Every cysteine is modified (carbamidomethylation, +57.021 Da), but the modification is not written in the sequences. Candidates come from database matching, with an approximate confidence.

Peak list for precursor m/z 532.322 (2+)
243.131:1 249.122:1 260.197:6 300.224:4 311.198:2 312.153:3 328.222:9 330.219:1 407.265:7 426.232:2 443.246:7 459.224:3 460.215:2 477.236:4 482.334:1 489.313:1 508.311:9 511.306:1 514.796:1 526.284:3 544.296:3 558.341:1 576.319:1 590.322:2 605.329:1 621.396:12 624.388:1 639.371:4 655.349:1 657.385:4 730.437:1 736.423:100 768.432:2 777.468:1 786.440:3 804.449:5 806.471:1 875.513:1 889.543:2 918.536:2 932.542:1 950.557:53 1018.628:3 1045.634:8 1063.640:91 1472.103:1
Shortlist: {"LK(+86.04)DLTFLK": "highly likely"}
Modifications: hydroxyisobutyrylation on K2; Cleavages seen: 6 of 7; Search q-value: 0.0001; From protein: Predicted gene, 58354 (Gm58354, A0AAQ4VMW9); Organism: Mus musculus; Precursor neutral mass: 1062.629 Da
Fragment assignments: 736.423 y6, 1063.640 parent, 950.557 y7, 621.396 y5, 508.311 y4, 328.222 b2, 407.265 y3, 443.246 b3, 260.197 y2, 804.449 b6, 657.385 b5, 639.371 b5-H2O, 300.224 a2, 477.236 int DLTF, 544.296 int K(+86.04)DLT, 786.440 b6-H2O, 311.198 y5²⁺, 249.122 int TF, 932.542 y7-H2O

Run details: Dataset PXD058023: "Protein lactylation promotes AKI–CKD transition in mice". Organism of origin: Mus musculus. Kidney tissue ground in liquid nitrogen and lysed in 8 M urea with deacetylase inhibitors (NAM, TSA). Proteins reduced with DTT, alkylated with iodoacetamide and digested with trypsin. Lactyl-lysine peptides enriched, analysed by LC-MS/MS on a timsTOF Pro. Conditions of this sample: material: kidney. The proteins underwent trypsin digestion. For these measurements the instrument was timsTOF Pro. These are deconvoluted peaks, so an ion of higher charge, the precursor included, can appear at its 1+ m/z.